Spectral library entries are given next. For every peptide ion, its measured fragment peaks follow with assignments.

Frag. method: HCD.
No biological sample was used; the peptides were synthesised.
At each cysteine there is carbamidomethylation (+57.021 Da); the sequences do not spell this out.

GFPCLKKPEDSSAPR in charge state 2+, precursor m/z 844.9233
100.470 [2%],
101.071 [3%],
107.091 [2%],
107.823 [2%],
107.883 [2%],
109.027 [2%],
110.071 [6%],
112.087 [5%] <imm R-NH3>,
112.538 [2%],
115.086 [9%],
120.080 [7%] <imm F>,
129.102 [47%],
130.086 [5%],
133.042 [5%] <imm C(cam)>,
136.075 [5%],
144.156 [3%],
147.112 [6%],
163.021 [6%],
163.038 [4%],
167.080 [5%],
171.112 [7%],
175.120 [22%] <y1>,
177.101 [11%] <a2>,
179.815 [5%],
197.128 [11%],
205.097 [5%] <b2>,
212.138 [5%],
213.087 [6%],
216.097 [8%],
224.101 [5%],
225.121 [6%],
230.095 [11%] <internal PC-CO>,
233.126 [5%],
240.132 [7%],
241.081 [7%],
246.127 [5%] <internal CL-CO>,
247.141 [5%],
255.144 [10%] <y2-NH3>,
257.195 [6%] <internal KK>,
258.088 [48%] <internal PC>,
265.067 [5%],
270.109 [12%],
272.170 [7%] <y2>,
274.120 [7%] <internal CL>,
275.113 [6%],
276.101 [5%],
280.167 [9%],
322.689 [5%],
355.197 [9%] <internal KPE>,
368.420 [5%],
371.173 [28%] <internal PCL>,
383.190 [6%],
417.553 [5%],
482.268 [5%],
499.266 [10%] <y5-H2O>,
517.274 [40%] <y5>,
569.218 [5%],
632.299 [7%] <y6>,
742.876 [26%] <y13++>,
757.367 [6%],
766.366 [6%],
773.883 [6%],
826.926 [7%],
835.419 [6%],
835.904 [9%] <prec-H2O++>,
858.393 [100%] <y8>,
948.195 [5%],
962.253 [5%],
986.486 [40%] <y9>,
1037.526 [5%],
1114.588 [30%] <y10>,
1227.665 [13%] <y11>,
1367.454 [6%],
1387.613 [6%],
1558.349 [5%],
1631.612 [5%],
1695.701 [6%]
Match confidence: 99%

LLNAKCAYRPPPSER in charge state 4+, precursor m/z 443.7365
110.071 [21%],
112.087 [7%] <imm R-NH3>,
113.071 [4%],
115.087 [5%],
116.070 [3%],
120.081 [8%],
129.102 [84%],
130.087 [7%],
133.043 [5%] <imm C(cam)>,
136.076 [13%] <imm Y>,
141.066 [8%],
147.113 [9%],
155.118 [3%],
157.108 [3%] <y1-H2O>,
158.092 [19%] <y1-NH3>,
159.093 [3%],
169.060 [3%],
169.133 [3%],
173.128 [4%],
175.119 [48%] <y1>,
183.113 [12%],
183.149 [5%],
186.088 [4%] <internal NA>,
187.144 [3%],
199.180 [35%] <a2>,
200.139 [11%] <internal AK>,
201.123 [4%],
204.080 [5%] <internal CA-CO>,
210.124 [6%],
211.106 [6%],
227.176 [7%] <b2>,
228.134 [13%] <internal LN>,
232.075 [8%] <internal CA>,
232.140 [5%],
235.109 [3%] <internal AY>,
240.134 [3%],
251.149 [5%],
252.132 [4%],
258.146 [5%],
272.171 [3%],
279.145 [4%],
280.130 [3%],
293.153 [4%] <y5++>,
297.156 [6%],
303.144 [6%],
304.161 [4%] <y2>,
324.649 [3%],
341.678 [6%] <y6++>,
391.200 [8%],
395.138 [5%] <internal CAY>,
419.730 [4%] <y7++>,
432.711 [3%],
448.554 [4%],
454.231 [6%] <y11+++>,
471.218 [3%] <y4-NH3>,
478.241 [4%],
481.237 [14%],
488.245 [15%] <y4>,
501.262 [10%] <y8++>,
508.242 [3%] <internal PPPSE>,
510.248 [5%],
515.923 [5%] <y13+++>,
523.242 [3%],
525.264 [4%],
526.254 [3%],
534.209 [4%],
536.780 [37%] <y9++>,
551.238 [12%] <internal CAYR>,
568.271 [3%] <y5-NH3>,
571.289 [3%],
585.298 [12%] <y5>,
607.788 [5%] <y10-H2O++>,
608.284 [7%] <y10-NH3++>,
609.312 [4%],
616.795 [100%] <y10++>,
622.309 [5%],
635.334 [3%],
664.334 [4%] <y6-H2O>,
665.326 [6%] <y6-NH3>,
672.333 [7%] <y11-NH3++>,
677.320 [6%],
679.335 [4%],
680.842 [46%] <y11++>,
682.350 [59%] <y6>,
685.834 [3%],
707.852 [4%] <y12-NH3++>,
716.361 [38%] <y12++>,
717.852 [3%],
721.349 [7%],
750.367 [4%],
764.871 [8%] <y13-NH3++>,
773.383 [20%] <y13++>,
778.864 [8%],
790.398 [3%] <b14-H2O++>,
821.425 [4%] <y7-NH3>,
984.486 [3%] <y8-NH3>,
1030.474 [3%],
1055.519 [3%] <y9-NH3>,
1058.477 [3%],
1215.553 [3%] <y10-NH3>
Match confidence: 99%

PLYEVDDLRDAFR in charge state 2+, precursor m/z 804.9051
112.086 [5%] <imm R-NH3>,
120.080 [9%] <imm F>,
129.102 [23%],
130.085 [5%],
136.076 [19%] <imm Y>,
147.112 [9%],
158.092 [6%] <y1-NH3>,
175.119 [73%] <y1>,
183.149 [81%] <a2>,
199.107 [7%],
211.144 [75%] <b2>,
227.102 [11%],
227.174 [6%],
249.159 [6%] <internal LY-CO>,
265.118 [5%] <internal YE-CO>,
272.173 [4%],
277.154 [5%] <internal LY>,
293.113 [16%] <internal YE>,
298.139 [9%],
305.162 [5%] <y2-NH3>,
315.163 [4%],
322.186 [5%] <y2>,
374.208 [27%] <b3>,
385.219 [6%] <internal DLR>,
389.222 [59%] <y6++>,
392.180 [5%] <internal YEV>,
393.166 [5%],
393.224 [100%] <y3>,
406.198 [5%] <internal LYE>,
446.734 [51%] <y7++>,
475.255 [6%] <a4>,
491.226 [6%] <y4-NH3>,
500.249 [4%] <internal DDLR>,
503.248 [39%] <b4>,
508.252 [21%] <y4>,
553.784 [27%] <y9++>,
574.317 [5%],
602.319 [12%] <b5>,
618.303 [9%] <y10++>,
621.336 [9%],
647.323 [7%] <y5-NH3>,
699.835 [32%] <y11++>,
717.354 [16%] <b6>,
720.330 [11%],
735.418 [4%],
741.417 [5%],
756.381 [16%] <y12++>,
759.427 [5%] <y6-H2O>,
760.411 [22%] <y6-NH3>,
761.386 [13%],
761.869 [6%],
772.899 [11%],
773.401 [11%],
773.914 [7%],
774.893 [5%],
777.439 [45%] <y6>,
778.431 [15%],
783.406 [5%],
784.404 [5%],
787.409 [8%],
787.878 [5%],
795.894 [36%] <prec-H2O++>,
796.389 [48%] <prec-NH3++>,
797.408 [8%],
832.368 [22%] <b7>,
874.447 [4%] <y7-H2O>,
875.438 [16%] <y7-NH3>,
877.440 [4%],
892.461 [23%] <y7>,
947.467 [5%],
990.463 [22%] <y8-NH3>,
992.456 [5%],
1007.484 [11%] <y8>,
1089.527 [18%] <y9-NH3>,
1101.559 [6%] <b9>,
1106.565 [8%] <y9>,
1113.566 [15%],
1114.555 [4%],
1119.559 [6%],
1134.596 [4%],
1144.604 [7%],
1175.571 [6%],
1184.609 [13%],
1216.584 [52%] <b10>,
1235.597 [5%] <y10>,
1242.595 [4%],
1287.637 [7%] <b11>,
1288.623 [6%],
1338.628 [15%],
1364.622 [5%],
1381.637 [30%] <y11-NH3>,
1383.671 [11%],
1384.720 [4%],
1398.630 [5%],
1406.690 [12%] <a12>,
1434.684 [17%] <b12>,
1451.718 [5%],
1452.696 [11%],
1453.718 [7%],
1494.716 [8%] <y12-NH3>
Match confidence: 99%